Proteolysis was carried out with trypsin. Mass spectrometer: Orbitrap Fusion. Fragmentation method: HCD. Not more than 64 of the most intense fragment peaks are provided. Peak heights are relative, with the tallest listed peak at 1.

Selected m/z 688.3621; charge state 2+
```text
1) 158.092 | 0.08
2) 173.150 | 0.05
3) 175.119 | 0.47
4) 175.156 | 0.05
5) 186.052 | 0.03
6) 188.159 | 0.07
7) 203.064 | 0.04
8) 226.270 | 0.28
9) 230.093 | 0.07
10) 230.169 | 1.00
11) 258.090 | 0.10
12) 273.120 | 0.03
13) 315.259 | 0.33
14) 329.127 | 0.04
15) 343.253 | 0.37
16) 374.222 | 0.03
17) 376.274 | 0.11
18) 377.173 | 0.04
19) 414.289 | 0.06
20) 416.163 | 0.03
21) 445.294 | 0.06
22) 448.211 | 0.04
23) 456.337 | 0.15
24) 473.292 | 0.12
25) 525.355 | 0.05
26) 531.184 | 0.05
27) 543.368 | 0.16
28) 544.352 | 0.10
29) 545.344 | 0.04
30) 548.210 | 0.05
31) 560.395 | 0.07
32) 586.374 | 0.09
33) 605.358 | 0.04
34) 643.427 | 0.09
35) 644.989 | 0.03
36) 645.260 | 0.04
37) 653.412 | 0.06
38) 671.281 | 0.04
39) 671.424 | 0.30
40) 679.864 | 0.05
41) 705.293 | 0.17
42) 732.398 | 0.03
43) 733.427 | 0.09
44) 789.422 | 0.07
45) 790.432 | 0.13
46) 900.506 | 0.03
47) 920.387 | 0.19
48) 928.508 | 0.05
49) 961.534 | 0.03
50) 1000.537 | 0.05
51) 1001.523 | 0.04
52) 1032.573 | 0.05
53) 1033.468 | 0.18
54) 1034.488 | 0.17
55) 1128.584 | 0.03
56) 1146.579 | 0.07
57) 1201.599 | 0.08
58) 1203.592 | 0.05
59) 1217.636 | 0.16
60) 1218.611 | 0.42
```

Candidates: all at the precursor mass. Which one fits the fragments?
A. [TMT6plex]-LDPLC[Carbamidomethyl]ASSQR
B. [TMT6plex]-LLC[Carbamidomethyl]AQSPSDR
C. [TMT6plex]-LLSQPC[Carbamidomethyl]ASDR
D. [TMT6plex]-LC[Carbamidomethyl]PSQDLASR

[TMT6plex]-LLSQPC[Carbamidomethyl]ASDR, option C. b and y ions matched in the spectrum: 4 for A, 7 for B, 12 for C and 4 for D.

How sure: 99%
Annotated peaks: y1-NH3+ 158.092; y1+ 175.119; internal SD 203.064; internal PC[Carbamidomethyl]-CO 230.093; intact tag 230.169; internal PC[Carbamidomethyl] 258.090; y2-NH3+ 273.120; a1+ 315.259; internal PC[Carbamidomethyl]A 329.127; b1+ 343.253; y3+ 377.173; y4+ 448.211; b2+ 456.337; b3-H2O+ 525.355; internal PC[Carbamidomethyl]ASD 531.184; b3+ 543.368; a4+ 643.427; b4-H2O+ 653.412; b4+ 671.424; y6+ 705.293; y8+ 920.387; b6+ 928.508; y9+ 1033.468; b9+ 1201.599